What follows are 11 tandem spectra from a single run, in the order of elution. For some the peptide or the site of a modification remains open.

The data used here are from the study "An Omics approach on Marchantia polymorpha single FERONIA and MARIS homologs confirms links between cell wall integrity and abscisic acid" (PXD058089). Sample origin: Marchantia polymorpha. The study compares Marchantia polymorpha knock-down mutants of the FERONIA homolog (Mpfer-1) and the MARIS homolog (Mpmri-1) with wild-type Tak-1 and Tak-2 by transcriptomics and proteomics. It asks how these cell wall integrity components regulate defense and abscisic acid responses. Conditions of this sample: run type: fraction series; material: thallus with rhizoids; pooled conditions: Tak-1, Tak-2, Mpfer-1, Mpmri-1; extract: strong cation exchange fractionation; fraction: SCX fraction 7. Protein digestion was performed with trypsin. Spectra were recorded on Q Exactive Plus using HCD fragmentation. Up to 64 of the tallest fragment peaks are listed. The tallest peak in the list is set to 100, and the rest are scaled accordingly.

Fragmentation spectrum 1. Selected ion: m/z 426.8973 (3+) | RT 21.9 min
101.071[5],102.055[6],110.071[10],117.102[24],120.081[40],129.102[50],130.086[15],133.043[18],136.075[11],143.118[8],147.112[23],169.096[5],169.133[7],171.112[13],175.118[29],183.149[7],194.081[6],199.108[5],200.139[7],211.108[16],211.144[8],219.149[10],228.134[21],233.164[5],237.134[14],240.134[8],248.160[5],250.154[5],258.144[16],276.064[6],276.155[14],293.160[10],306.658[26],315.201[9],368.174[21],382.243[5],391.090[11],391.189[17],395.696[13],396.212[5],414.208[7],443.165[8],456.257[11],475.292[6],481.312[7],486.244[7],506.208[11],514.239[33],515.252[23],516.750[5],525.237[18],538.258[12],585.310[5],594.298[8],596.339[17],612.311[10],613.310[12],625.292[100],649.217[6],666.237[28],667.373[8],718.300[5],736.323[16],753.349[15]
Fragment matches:
| m/z | ion |
|---|---|
| 147.112 | y_1 |
| 414.208 | y_4 |
| 515.252 | y_5 |
| 612.311 | y_6 |
| 306.658 | y_6²⁺ |
| 382.243 | b_4 |
| 481.312 | b_5 |
| 596.339 | b_6 |
| 667.373 | b_7 |
| 129.102 | y_1-H2O |
| 130.086 | y_1-NH3 |
| 594.298 | y_6-H2O |
| 110.071 | imm H |
Potential peptides: {"KPVGVDAPTGH[+15.9949]GK": "70%", "another sequence or form": "30%"}

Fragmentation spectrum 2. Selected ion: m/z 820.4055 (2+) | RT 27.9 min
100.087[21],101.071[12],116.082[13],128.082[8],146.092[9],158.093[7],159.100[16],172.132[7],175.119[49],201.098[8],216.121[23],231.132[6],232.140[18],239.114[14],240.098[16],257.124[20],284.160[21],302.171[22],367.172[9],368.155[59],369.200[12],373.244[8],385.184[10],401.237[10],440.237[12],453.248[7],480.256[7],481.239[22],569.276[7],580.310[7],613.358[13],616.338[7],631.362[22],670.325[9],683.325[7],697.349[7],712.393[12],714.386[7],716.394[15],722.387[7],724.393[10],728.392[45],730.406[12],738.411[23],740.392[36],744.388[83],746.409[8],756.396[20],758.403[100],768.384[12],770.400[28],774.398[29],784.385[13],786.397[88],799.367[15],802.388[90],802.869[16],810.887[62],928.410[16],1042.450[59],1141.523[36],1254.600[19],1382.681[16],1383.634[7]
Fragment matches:
| m/z | ion |
|---|---|
| 175.119 | y_1 |
| 232.140 | y_2 |
| 369.200 | y_3 |
| 440.237 | y_4 |
| 569.276 | y_5 |
| 670.325 | y_6 |
| 799.367 | y_7 |
| 928.410 | y_8 |
| 1042.450 | y_9 |
| 1141.523 | y_10 |
| 1254.600 | y_11 |
| 1382.681 | y_12 |
| 257.124 | b_2 |
| 385.184 | b_3 |
| 158.093 | y_1-NH3 |
| 683.325 | y_12-NH3²⁺ |
| 239.114 | b_2-H2O |
| 240.098 | b_2-NH3 |
| 367.172 | b_3-H2O |
| 368.155 | b_3-NH3 |
| 480.256 | b_4-H2O |
| 481.239 | b_4-NH3 |
| 580.310 | b_5-NH3 |
| 101.071 | a_1 |
| 810.887 | precursor-H2O²⁺ |
Potential peptides: {"QQQLVNEETEAHGR via the M+1 peak": "90%"}
PTMs: none

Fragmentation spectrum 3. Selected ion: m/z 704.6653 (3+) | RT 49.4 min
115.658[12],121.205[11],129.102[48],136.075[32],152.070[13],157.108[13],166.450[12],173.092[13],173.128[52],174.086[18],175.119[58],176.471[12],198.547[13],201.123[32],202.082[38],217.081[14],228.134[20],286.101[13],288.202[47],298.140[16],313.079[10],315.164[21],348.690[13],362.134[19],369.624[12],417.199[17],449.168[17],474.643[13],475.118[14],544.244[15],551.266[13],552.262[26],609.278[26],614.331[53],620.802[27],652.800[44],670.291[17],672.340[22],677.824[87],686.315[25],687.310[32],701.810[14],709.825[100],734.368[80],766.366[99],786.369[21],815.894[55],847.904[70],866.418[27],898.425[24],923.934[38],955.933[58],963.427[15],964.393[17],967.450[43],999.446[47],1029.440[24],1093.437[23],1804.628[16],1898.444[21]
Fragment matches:
| m/z | ion |
|---|---|
| 175.119 | y_1 |
| 614.331 | y_5 |
| 552.262 | y_10²⁺ |
| 609.278 | y_12²⁺ |
| 652.800 | y_13²⁺ |
| 709.825 | y_14²⁺ |
| 766.366 | y_15²⁺ |
| 847.904 | y_16²⁺ |
| 898.425 | y_17²⁺ |
| 955.933 | y_18²⁺ |
| 999.446 | y_19²⁺ |
| 201.123 | b_2 |
| 417.199 | b_4 |
| 157.108 | y_1-H2O |
| 620.802 | y_13-CH4SO²⁺ |
| 677.824 | y_14-CH4SO²⁺ |
| 734.368 | y_15-CH4SO²⁺ |
| 815.894 | y_16-CH4SO²⁺ |
| 866.418 | y_17-CH4SO²⁺ |
| 923.934 | y_18-CH4SO²⁺ |
| 967.450 | y_19-CH4SO²⁺ |
| 298.140 | b_3-H2O |
| 173.128 | a_2 |
| 174.086 | NS-CO internal |
| 202.082 | NS internal |
| 217.081 | DT internal |
| 228.134 | IN internal |
| 315.164 | INS internal |
| 136.075 | imm Y |
Potential peptides: {"LSDTYINSGGM[+15.9949]VAGDGERPR via the M+1 peak": "98%"}
PTMs: oxidation on M11

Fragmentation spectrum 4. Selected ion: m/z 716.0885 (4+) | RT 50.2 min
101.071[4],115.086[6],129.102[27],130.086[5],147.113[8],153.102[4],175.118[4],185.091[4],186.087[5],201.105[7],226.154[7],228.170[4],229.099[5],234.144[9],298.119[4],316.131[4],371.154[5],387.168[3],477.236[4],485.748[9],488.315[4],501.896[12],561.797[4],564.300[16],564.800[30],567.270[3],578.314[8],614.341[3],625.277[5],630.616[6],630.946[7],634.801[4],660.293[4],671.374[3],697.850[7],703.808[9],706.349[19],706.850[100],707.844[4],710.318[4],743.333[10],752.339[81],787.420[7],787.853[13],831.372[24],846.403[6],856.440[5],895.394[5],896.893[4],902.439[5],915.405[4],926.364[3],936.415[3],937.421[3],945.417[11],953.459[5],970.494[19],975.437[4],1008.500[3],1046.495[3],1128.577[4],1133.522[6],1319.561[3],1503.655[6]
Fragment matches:
| m/z | ion |
|---|---|
| 147.113 | y_1 |
| 234.144 | y_2 |
| 578.314 | y_6 |
| 846.403 | y_8 |
| 1046.495 | y_10 |
| 1133.522 | y_11 |
| 567.270 | y_11²⁺ |
| 660.293 | y_13²⁺ |
| 703.808 | y_14²⁺ |
| 1503.655 | y_15 |
| 752.339 | y_15²⁺ |
| 501.896 | y_15³⁺ |
| 787.853 | y_16²⁺ |
| 831.372 | y_17²⁺ |
| 896.893 | y_18²⁺ |
| 945.417 | y_19²⁺ |
| 630.616 | y_19³⁺ |
| 228.170 | b_2 |
| 671.374 | b_6 |
| 856.440 | b_8 |
| 970.494 | b_9 |
| 485.748 | b_9²⁺ |
| 129.102 | y_1-H2O |
| 130.086 | y_1-NH3 |
| 743.333 | y_15-H2O²⁺ |
| 936.415 | y_19-H2O²⁺ |
| 953.459 | b_9-NH3 |
| 477.236 | b_9-NH3²⁺ |
| 634.801 | b_12-NH3²⁺ |
| 185.091 | PS internal |
| 186.087 | GQ internal |
| 201.105 | PM-CO internal |
| 229.099 | PM internal |
| 298.119 | PMS-H2O internal |
| 316.131 | PMS internal |
| 371.154 | PSGE internal |
| 387.168 | PMSA internal |
| 101.071 | imm Q |
| 630.946 | y_19³⁺+i |
Potential peptides: {"VKQDSLGQNPMSAPSGESAEMHGTSVSK via the M+2 peak": "99%"}
PTMs: none

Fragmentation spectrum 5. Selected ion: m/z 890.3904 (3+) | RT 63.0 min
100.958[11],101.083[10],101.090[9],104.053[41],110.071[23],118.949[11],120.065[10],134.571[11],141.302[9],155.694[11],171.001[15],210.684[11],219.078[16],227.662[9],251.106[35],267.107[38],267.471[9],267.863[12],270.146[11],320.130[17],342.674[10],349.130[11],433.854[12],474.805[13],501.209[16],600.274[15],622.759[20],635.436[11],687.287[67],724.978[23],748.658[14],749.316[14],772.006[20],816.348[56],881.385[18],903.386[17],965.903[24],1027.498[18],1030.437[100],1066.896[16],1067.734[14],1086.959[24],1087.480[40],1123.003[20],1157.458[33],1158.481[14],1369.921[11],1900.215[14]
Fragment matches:
| m/z | ion |
|---|---|
| 120.065 | y_1 |
| 251.106 | y_2 |
| 267.107 | b_2 |
| 501.209 | b_4 |
| 600.274 | b_5 |
| 816.348 | b_7 |
| 1157.458 | b_10 |
| 965.903 | b_17²⁺ |
| 1030.437 | b_18²⁺ |
| 1086.959 | b_19²⁺ |
| 320.130 | b_3-H2O |
| 687.287 | b_12-H2O²⁺ |
| 219.078 | SM internal |
| 104.053 | imm M |
| 110.071 | imm H |
Potential peptides: {"HEAYVTDPEDPHHVSSEEIASSMT via the M+1 peak": "90%"}
PTMs: none

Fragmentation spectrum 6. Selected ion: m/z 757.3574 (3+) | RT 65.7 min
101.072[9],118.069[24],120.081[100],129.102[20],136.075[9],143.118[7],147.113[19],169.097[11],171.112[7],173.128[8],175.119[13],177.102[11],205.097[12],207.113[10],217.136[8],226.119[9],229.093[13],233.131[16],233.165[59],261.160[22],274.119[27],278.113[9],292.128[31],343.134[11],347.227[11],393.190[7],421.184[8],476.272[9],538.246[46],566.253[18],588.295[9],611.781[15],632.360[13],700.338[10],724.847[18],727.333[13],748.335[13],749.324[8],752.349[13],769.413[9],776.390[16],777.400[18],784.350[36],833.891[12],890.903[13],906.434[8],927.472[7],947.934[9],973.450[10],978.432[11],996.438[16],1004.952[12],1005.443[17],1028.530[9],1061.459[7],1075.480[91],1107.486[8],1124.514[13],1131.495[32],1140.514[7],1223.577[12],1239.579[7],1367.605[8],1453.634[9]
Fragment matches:
| m/z | ion |
|---|---|
| 147.113 | y_1 |
| 347.227 | y_3 |
| 476.272 | y_4 |
| 632.360 | y_6 |
| 769.413 | y_7 |
| 927.472 | y_9 |
| 1028.530 | y_10 |
| 588.295 | y_11²⁺ |
| 1453.634 | y_13 |
| 727.333 | y_13²⁺ |
| 784.350 | y_14²⁺ |
| 833.891 | y_15²⁺ |
| 890.903 | y_16²⁺ |
| 947.934 | y_17²⁺ |
| 1004.952 | y_18²⁺ |
| 261.160 | b_2 |
| 1005.443 | b_18²⁺ |
| 129.102 | y_1-H2O |
| 996.438 | b_18-H2O²⁺ |
| 233.165 | a_2 |
| 343.134 | NNN internal |
| 120.081 | imm F |
| 136.075 | imm Y |
Potential peptides: {"FLNNNVNYDM[+15.9949]TASHGVESLK via the M+1 peak": "98%"}
PTMs: oxidation on M10

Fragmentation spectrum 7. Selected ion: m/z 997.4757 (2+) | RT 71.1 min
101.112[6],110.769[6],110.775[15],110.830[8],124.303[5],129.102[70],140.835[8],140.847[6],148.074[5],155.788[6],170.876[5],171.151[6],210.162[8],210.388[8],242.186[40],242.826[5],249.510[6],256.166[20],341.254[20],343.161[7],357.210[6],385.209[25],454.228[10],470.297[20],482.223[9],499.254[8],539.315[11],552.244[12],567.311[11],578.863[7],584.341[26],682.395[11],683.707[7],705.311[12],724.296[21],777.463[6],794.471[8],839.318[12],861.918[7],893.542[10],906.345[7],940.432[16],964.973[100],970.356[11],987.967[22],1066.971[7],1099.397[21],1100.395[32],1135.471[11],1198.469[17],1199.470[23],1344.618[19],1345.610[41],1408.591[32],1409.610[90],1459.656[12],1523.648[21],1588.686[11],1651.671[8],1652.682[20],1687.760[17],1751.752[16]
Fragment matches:
| m/z | ion |
|---|---|
| 552.244 | y_4 |
| 724.296 | y_6 |
| 839.318 | y_7 |
| 970.356 | y_8 |
| 1099.397 | y_9 |
| 1198.469 | y_10 |
| 1408.591 | y_12 |
| 1651.671 | y_14 |
| 242.186 | b_2 |
| 341.254 | b_3 |
| 470.297 | b_4 |
| 584.341 | b_5 |
| 794.471 | b_7 |
| 893.542 | b_8 |
| 567.311 | b_5-NH3 |
| 987.967 | precursor-NH3²⁺ |
| 343.161 | VEN internal |
| 357.210 | KVE internal |
| 454.228 | ENPI internal |
| 1100.395 | y_9+i |
| 1199.470 | y_10+i |
| 1652.682 | y_14+i |
Potential peptides: {"IKVENPIVEMDGDEM[+15.9949]TR via the M+2 peak": "99%"}
PTMs: oxidation on M15

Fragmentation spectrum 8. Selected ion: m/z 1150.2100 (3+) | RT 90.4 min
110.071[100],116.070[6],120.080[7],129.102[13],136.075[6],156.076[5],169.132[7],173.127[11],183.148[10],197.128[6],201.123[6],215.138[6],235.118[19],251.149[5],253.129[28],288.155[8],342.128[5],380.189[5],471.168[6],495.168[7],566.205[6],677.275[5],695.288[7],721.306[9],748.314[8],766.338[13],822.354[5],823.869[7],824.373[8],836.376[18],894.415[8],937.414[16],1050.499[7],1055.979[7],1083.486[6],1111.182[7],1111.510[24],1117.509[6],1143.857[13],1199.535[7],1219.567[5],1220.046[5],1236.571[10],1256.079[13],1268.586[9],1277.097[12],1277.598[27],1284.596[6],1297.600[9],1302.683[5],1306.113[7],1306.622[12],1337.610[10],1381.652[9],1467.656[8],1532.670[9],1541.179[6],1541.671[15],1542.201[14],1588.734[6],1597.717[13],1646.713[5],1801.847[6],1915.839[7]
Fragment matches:
| m/z | ion |
|---|---|
| 116.070 | y_1 |
| 253.129 | y_2 |
| 836.376 | y_7 |
| 937.414 | y_8 |
| 1050.499 | y_9 |
| 1236.571 | y_10 |
| 1337.610 | y_11 |
| 1646.713 | y_14 |
| 823.869 | y_14²⁺ |
| 1277.097 | y_22²⁺ |
| 201.123 | b_2 |
| 288.155 | b_3 |
| 695.288 | b_6 |
| 766.338 | b_7 |
| 894.415 | b_8 |
| 1306.113 | b_23²⁺ |
| 1541.179 | b_27²⁺ |
| 1597.717 | b_28²⁺ |
| 235.118 | y_2-H2O |
| 721.306 | y_6-H2O |
| 1219.567 | y_21-H2O²⁺ |
| 1220.046 | y_21-NH3²⁺ |
| 1268.586 | y_22-NH3²⁺ |
| 677.275 | b_6-H2O |
| 748.314 | b_7-H2O |
| 1297.600 | b_23-NH3²⁺ |
| 1467.656 | b_26-H2O²⁺ |
| 1532.670 | b_27-NH3²⁺ |
| 1588.734 | b_28-H2O²⁺ |
| 173.127 | a_2 |
| 1143.857 | precursor-NH3³⁺ |
| 197.128 | LT-H2O internal |
| 215.138 | LT internal |
| 251.149 | IH internal |
| 342.128 | PED internal |
| 380.189 | EIH internal |
| 471.168 | PEDE internal |
| 495.168 | SYED internal |
| 110.071 | imm H |
| 120.080 | imm F |
| 136.075 | imm Y |
| 824.373 | y_14²⁺+i |
| 1277.598 | y_22²⁺+i |
| 1306.622 | b_23²⁺+i |
| 1541.671 | b_27²⁺+i |
Potential peptides: {"SLSYEDAKPFLTDSFVN[+0.9840]GHTWITPEDEIHP via the M+2 peak": "90%"}
PTMs: deamidation on N17

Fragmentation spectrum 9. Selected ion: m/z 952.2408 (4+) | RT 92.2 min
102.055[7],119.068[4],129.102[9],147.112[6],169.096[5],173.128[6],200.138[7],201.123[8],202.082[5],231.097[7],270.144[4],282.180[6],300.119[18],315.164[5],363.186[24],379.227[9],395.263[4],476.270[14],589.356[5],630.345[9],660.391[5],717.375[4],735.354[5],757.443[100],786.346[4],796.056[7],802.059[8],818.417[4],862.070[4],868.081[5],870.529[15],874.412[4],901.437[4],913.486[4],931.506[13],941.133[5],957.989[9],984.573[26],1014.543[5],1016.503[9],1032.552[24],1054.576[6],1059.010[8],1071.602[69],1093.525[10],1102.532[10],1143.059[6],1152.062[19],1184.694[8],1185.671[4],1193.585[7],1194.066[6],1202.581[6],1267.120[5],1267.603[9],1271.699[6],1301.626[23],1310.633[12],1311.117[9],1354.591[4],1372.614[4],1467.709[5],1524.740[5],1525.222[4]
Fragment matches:
| m/z | ion |
|---|---|
| 147.112 | y_1 |
| 363.186 | y_3 |
| 476.270 | y_4 |
| 589.356 | y_5 |
| 660.391 | y_6 |
| 757.443 | y_7 |
| 379.227 | y_7²⁺ |
| 870.529 | y_8 |
| 984.573 | y_9 |
| 1071.602 | y_10 |
| 1184.694 | y_11 |
| 1271.699 | y_12 |
| 200.138 | b_2 |
| 630.345 | b_6 |
| 717.375 | b_7 |
| 818.417 | b_8 |
| 931.506 | b_9 |
| 1032.552 | b_10 |
| 901.437 | b_17²⁺ |
| 957.989 | b_18²⁺ |
| 1059.010 | b_20²⁺ |
| 1102.532 | b_21²⁺ |
| 735.354 | b_21³⁺ |
| 1152.062 | b_22²⁺ |
| 1202.581 | b_23²⁺ |
| 802.059 | b_23³⁺ |
| 1267.120 | b_24²⁺ |
| 1310.633 | b_25²⁺ |
| 1467.709 | b_28²⁺ |
| 1016.503 | b_29³⁺ |
| 129.102 | y_1-H2O |
| 1054.576 | y_10-NH3 |
| 913.486 | b_9-H2O |
| 1014.543 | b_10-H2O |
| 1093.525 | b_21-H2O²⁺ |
| 1143.059 | b_22-H2O²⁺ |
| 1193.585 | b_23-H2O²⁺ |
| 1194.066 | b_23-NH3²⁺ |
| 1301.626 | b_25-H2O²⁺ |
| 169.096 | PA internal |
| 173.128 | TV-CO internal |
| 201.123 | TV internal |
| 202.082 | SN internal |
| 231.097 | ET internal |
| 282.180 | LPA internal |
| 315.164 | DKA internal |
| 395.263 | LPAL internal |
| 102.055 | imm E |
Potential peptides: {"AKETTVSTLTPNEDDKALSDSVTESISNLPALLSEK via the M+2 peak": "99%"}
PTMs: none

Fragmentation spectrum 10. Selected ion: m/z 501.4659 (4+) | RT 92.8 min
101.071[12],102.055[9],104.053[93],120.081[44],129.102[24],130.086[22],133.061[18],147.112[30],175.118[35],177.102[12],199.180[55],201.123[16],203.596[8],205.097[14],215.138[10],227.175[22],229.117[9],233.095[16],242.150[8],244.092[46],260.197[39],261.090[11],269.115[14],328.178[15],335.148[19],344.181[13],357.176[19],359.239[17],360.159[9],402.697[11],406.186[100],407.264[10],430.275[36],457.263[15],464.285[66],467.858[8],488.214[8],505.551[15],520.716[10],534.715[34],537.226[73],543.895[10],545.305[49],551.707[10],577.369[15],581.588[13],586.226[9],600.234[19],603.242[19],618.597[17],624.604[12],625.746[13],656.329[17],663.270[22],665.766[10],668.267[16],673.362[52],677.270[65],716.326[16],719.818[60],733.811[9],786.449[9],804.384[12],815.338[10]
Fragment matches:
| m/z | ion |
|---|---|
| 175.118 | y_1 |
| 335.148 | y_2 |
| 406.186 | y_3 |
| 203.596 | y_3²⁺ |
| 537.226 | y_4 |
| 269.115 | y_4²⁺ |
| 804.384 | y_7 |
| 402.697 | y_7²⁺ |
| 551.707 | y_9²⁺ |
| 665.766 | y_11²⁺ |
| 815.338 | y_14²⁺ |
| 261.090 | b_2 |
| 233.095 | a_2 |
| 102.055 | imm E |
| 104.053 | imm M |
Potential peptides: {"MELDLAEVEMPGLMAC[+57.0215]R plus a calcium ion in place of two protons (+37.947 Da), site not determined": "90%"}

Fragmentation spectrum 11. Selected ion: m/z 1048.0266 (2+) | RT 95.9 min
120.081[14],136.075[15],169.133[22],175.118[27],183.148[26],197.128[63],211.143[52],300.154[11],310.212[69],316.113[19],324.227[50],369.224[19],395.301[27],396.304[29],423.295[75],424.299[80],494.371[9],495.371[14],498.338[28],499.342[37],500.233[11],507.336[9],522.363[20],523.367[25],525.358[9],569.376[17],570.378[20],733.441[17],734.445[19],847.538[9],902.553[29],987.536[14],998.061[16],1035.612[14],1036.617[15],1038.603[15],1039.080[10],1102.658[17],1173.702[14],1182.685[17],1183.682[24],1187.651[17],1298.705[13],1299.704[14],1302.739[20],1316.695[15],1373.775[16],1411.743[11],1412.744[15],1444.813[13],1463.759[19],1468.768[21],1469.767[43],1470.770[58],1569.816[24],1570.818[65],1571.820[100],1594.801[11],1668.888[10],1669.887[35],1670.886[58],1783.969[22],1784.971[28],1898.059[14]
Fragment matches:
| m/z | ion |
|---|---|
| 987.536 | y_8 |
| 1187.651 | y_10 |
| 1316.695 | y_11 |
| 1463.759 | y_12 |
| 1594.801 | y_13 |
| 300.154 | b_3 |
| 500.233 | b_5 |
| 120.081 | imm F |
Potential peptides: {"ALDEAMFETVEVEQILEK via the M+1 peak": "70%", "another sequence or form": "30%"}